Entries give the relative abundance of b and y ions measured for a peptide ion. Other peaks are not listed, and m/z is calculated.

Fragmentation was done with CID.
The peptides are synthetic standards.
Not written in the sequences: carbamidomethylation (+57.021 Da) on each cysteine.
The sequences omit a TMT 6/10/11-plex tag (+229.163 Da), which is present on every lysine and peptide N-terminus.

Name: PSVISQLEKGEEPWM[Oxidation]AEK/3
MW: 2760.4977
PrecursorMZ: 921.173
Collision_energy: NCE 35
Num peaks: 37
376.276 22 y1
414.255 4 b2
503.765 4 y6^2+
505.318 4 y2
513.323 9 b3
576.355 7 y3
626.407 11 b4
632.808 4 y8^2+
713.440 7 b5
720.945 22 b9^2+
723.391 4 y4
749.456 11 b10^2+
813.977 41 b11^2+
839.947 15 y10^2+
841.498 11 b6
878.498 100 b12^2+
904.469 17 y11^2+
909.470 11 y5
927.025 2 b13^2+
954.582 7 b7
961.011 2 y12^2+
1006.523 30 y6
1020.064 7 b14^2+
1025.040 4 y13^2+
1068.556 9 y14^2+
1083.625 13 b8
1093.582 13 b15^2+
1125.098 13 y15^2+
1129.101 4 b16^2+
1135.566 9 y7
1174.632 4 y16^2+
1193.622 17 b17^2+
1218.148 2 y17^2+
1321.630 4 y9
1497.904 4 b10
1626.947 2 b11
1755.989 7 b12

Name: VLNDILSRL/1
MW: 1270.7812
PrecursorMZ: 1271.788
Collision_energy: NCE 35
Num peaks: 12
442.323 5 b2
488.319 25 y4
556.366 3 b3
601.403 100 y5
671.393 53 b4
716.430 7 y6
784.477 29 b5
830.473 8 y7
897.561 33 b6
943.557 6 y8
984.593 15 b7
1140.694 91 b8

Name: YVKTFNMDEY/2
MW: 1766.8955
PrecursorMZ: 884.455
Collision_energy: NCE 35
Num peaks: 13
393.234 5 b1
492.302 3 b2
549.342 5 b5^2+
606.363 17 b6^2+
671.883 11 b7^2+
729.397 100 b8^2+
793.918 41 b9^2+
849.560 4 b3
950.608 2 b4
1097.676 3 b5
1211.719 2 b6
1276.608 6 y8
1375.677 5 y9

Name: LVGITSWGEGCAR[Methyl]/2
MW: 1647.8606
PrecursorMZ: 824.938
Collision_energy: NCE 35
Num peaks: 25
343.254 60 b1
420.202 2 y3
442.323 40 b2
477.224 40 y4
499.344 52 b3
519.227 2 y9^2+
604.280 2 y11^2+
606.266 5 y5
612.428 63 b4
653.814 4 y12^2+
663.288 32 y6
713.476 39 b5
800.508 32 b6
849.367 28 y7
936.399 42 y8
986.587 15 b7
1037.447 85 y9
1043.609 15 b8
1150.531 17 y10
1172.651 44 b9
1207.552 100 y11
1229.673 5 b10
1306.621 91 y12
1389.703 6 b11
1460.740 12 b12

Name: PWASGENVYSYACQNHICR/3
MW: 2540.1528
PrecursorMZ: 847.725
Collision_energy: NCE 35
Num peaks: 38
327.223 3 b1
335.150 23 y2
350.171 3 y5^2+
414.201 8 y6^2+
448.234 23 y3
494.216 13 y7^2+
513.302 28 b2
529.735 18 y8^2+
584.339 33 b3
585.293 41 y4
611.266 23 y9^2+
654.782 23 y10^2+
671.371 33 b4
699.336 41 y5
728.393 28 b5
736.314 49 y11^2+
785.848 28 y12^2+
827.394 49 y6
857.435 31 b6
907.391 13 y14^2+
935.902 8 y15^2+
971.478 100 b7
979.418 15 y16^2+
987.425 77 y7
1014.936 10 y17^2+
1047.470 56 b16^2+
1058.462 67 y8
1070.547 92 b8
1104.013 21 b17^2+
1107.976 21 y18^2+
1184.028 31 b18^2+
1221.525 51 y9
1233.610 31 b9
1308.557 49 y10
1320.642 28 b10
1471.620 26 y11
1483.706 8 b11
1554.743 10 b12

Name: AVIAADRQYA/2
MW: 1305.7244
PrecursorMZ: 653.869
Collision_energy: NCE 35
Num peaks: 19
253.118 4 y2
301.207 38 b1
326.656 4 y5^2+
381.177 1 y3
400.276 50 b2
454.235 2 y8^2+
463.785 40 b7^2+
513.360 53 b3
527.814 29 b8^2+
537.278 100 y4
584.397 53 b4
609.346 31 b9^2+
655.434 4 b5
723.342 18 y6
770.461 96 b6
794.379 43 y7
907.463 53 y8
926.562 6 b7
1006.532 39 y9

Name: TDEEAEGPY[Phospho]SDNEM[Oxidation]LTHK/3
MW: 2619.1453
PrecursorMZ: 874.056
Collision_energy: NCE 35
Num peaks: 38
257.171 3 y2^2+
307.695 6 y3^2+
331.218 3 b1
364.237 4 y4^2+
376.276 42 y1
437.755 9 y5^2+
446.245 28 b2
502.276 4 y6^2+
513.335 45 y2
559.297 31 y7^2+
575.287 14 b3
614.382 37 y3
616.811 7 y8^2+
660.327 12 y9^2+
704.330 30 b4
727.466 25 y4
775.367 35 b5
781.842 5 y10^2+
830.368 27 y11^2+
858.879 65 y12^2+
904.410 100 b6
923.400 3 y13^2+
958.919 17 y14^2+
961.431 33 b7
1003.544 4 y6
1023.440 4 y15^2+
1058.484 2 b8
1087.961 10 y16^2+
1117.587 6 y7
1122.946 7 b17^2+
1145.475 4 y17^2+
1232.614 14 y8
1301.514 12 b9
1319.646 4 y9
1388.546 4 b10
1503.573 19 b11
1617.615 4 b12
1746.658 6 b13

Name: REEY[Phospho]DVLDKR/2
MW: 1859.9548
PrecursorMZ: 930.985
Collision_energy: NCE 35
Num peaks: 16
386.271 7 b1
515.314 13 b2
532.377 100 y2
644.357 9 b3
647.404 4 y3
760.488 3 y4
843.929 7 b9^2+
859.556 33 y5
887.386 17 b4
1002.413 26 b5
1101.482 3 b6
1214.566 3 b7
1217.613 7 y7
1329.593 83 b8
1475.698 1 y9
1686.850 2 b9

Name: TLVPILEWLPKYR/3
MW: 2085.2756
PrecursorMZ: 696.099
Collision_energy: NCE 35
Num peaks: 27
331.218 10 b1
338.182 1 y2
396.750 19 y4^2+
444.302 28 b2
453.292 14 y5^2+
543.370 88 b3
546.332 78 y6^2+
610.853 15 y7^2+
640.423 4 b4
667.395 25 y8^2+
723.937 4 y9^2+
753.507 45 b5
772.464 100 y10^2+
792.493 97 y4
821.998 19 y11^2+
866.591 18 b6
875.058 6 b11^2+
878.540 20 y12^2+
905.577 22 y5
956.589 19 b12^2+
995.634 60 b7
1091.656 18 y6
1181.713 7 b8
1220.699 8 y7
1294.797 4 b9
1333.783 5 y8
1543.920 8 y10

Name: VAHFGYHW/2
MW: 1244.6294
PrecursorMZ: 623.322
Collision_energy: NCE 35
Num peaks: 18
205.097 1 y1
329.239 3 b1
342.156 14 y2
342.705 2 b4^2+
371.216 5 b5^2+
400.276 4 b2
452.748 9 b6^2+
505.219 4 y3
521.277 100 b7^2+
537.335 15 b3
562.241 5 y4
684.403 7 b4
709.309 6 y5
741.424 8 b5
846.368 3 y6
904.488 42 b6
917.405 2 y7
1041.547 3 b7

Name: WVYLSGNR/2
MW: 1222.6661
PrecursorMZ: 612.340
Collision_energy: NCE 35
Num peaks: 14
175.119 7 y1
289.162 2 y2
346.183 7 y3
416.250 92 b1
433.215 23 y4
515.318 72 b2
546.299 23 y5
678.381 54 b3
709.363 77 y6
791.465 70 b4
808.431 100 y7
878.497 37 b5
935.519 16 b6
1049.562 57 b7